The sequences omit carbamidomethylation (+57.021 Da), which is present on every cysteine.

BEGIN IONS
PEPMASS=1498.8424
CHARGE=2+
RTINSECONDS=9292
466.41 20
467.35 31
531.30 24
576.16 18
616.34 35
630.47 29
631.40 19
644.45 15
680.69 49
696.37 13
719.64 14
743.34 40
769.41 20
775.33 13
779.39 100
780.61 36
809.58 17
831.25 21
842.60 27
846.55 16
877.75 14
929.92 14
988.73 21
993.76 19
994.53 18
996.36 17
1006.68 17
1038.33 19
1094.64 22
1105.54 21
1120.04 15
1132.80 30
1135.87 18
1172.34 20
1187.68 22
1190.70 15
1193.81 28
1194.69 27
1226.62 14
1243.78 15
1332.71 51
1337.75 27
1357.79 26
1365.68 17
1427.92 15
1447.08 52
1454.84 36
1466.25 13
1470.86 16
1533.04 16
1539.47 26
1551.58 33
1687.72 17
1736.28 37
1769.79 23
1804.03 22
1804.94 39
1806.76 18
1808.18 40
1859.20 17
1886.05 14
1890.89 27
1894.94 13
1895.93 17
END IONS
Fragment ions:
y4	531.30
y5	630.47
b7	680.69
y6	743.34
b8	779.39
y8	993.76
y23++	1187.68
b12	1190.70
y10	1193.81
y10 M+1	1194.69
b13-H2O	1243.78
b14	1332.71
b15-H2O	1427.92
b16	1533.04
y14	1551.58
y16	1736.28
b19	1804.03
y17	1806.76
b20	1890.89
Candidate: TLVPVLGVPVQSAALSGVDSLYSIVQMPR
Confidence: 0.98
Runners-up: -
Modifications: none | Formula: C135H226N34O40S | Theoretical neutral mass: 2995.6416 Da | Mass error: +9.5 ppm | Share of listed intensity explained: 38% | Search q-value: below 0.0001 | From protein: N5-carboxyaminoimidazole ribonucleotide mutase (purE, P0AG19)

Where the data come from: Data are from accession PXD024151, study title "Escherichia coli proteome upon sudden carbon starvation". Species: Escherichia coli. Digest: trypsin. The spectra come from LTQ Orbitrap Elite, and fragmentation was by CID. The fragment scans are low resolution (about ±0.5 m/z).